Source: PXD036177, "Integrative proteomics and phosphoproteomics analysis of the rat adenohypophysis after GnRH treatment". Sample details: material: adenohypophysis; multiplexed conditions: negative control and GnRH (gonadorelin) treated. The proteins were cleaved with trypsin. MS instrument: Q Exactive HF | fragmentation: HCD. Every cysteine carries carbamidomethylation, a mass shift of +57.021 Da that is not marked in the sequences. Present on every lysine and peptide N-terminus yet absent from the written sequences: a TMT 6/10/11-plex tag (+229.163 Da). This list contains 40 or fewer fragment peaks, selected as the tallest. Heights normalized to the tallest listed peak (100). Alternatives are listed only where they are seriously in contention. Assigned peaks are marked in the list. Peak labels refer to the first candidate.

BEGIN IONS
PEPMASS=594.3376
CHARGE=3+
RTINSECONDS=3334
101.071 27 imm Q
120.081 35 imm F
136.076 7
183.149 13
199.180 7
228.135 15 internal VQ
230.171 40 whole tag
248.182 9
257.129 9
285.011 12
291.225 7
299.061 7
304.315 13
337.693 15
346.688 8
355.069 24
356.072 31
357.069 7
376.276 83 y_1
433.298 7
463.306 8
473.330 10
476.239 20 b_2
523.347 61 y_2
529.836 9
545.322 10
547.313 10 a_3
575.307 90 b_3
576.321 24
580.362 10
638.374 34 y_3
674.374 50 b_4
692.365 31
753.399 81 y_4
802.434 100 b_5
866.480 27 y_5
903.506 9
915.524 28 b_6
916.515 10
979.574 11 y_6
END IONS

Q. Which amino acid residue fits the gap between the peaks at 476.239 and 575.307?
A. The step is 99.068; valine (V) has residue mass 99.068 and matches it.

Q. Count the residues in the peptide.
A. 11 residues in total.

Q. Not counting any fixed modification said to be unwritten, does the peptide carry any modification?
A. None to report.

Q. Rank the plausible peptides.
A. DMVVQLIDDFK, almost certain, 99%